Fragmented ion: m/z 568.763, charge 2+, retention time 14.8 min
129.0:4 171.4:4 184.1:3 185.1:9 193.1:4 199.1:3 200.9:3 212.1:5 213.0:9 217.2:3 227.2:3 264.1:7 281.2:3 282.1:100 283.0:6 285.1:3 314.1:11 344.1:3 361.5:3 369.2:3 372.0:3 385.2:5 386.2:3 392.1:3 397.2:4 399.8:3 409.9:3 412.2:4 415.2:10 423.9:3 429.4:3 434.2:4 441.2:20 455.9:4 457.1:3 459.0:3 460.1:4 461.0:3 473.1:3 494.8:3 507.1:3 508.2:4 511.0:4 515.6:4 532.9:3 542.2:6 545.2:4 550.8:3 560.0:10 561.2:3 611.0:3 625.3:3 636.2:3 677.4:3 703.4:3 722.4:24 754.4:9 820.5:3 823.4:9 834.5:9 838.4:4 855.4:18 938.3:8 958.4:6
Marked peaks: y1+ at 185.1, b2+ at 199.1, y2+ at 282.1, b3+ at 314.1, y7++ at 412.2, b4+ at 415.2, prec-H2O++ at 560.0, y5+ at 625.3, y6+ at 722.4, y7+ at 823.4, b8-NH3+ at 838.4, b8+ at 855.4, y8+ at 938.3
Shortlist:
  TPDTPNNDPR[Label:13C(6)15N(4)] (high)
Modifications: a heavy SILAC label on R10
Chemical formula: C39[13C]6H71N11[15N]4O19
Monoisotopic mass: 1135.5133 Da
Source protein: Serine/threonine-protein kinase N2 (PKN2, Q16513)
Position in protein: 121-130
Taxon: Homo sapiens
Observed mass: 1135.511 Da
Stretches of unproven order: T1-P2, N6-D8

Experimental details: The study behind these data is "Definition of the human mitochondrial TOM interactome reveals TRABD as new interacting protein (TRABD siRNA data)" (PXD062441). Sample source (organism): Homo sapiens. SILAC-labelled HEK293 Flp-In T-REx cells, siRNA knockdown for 72 h, equal lysate amounts mixed, urea lysis, reduction/alkylation, tryptic in-solution digestion; Vanquish Neo UHPLC coupled to Orbitrap Ascend Tribrid. Conditions of this sample: strain: HEK293 Flp-In T-REx; material: whole cell lysate; medium: SILAC DMEM high glucose with 10% dialyzed FBS; time: 72 h after siRNA transfection; silac mix: TRABD siRNA versus non-targeting siRNA. The peptides result from digestion with trypsin. For these measurements the instrument was Orbitrap Ascend and fragmentation was done by HCD. Fragments were measured at unit resolution, so match them within 0.5 m/z.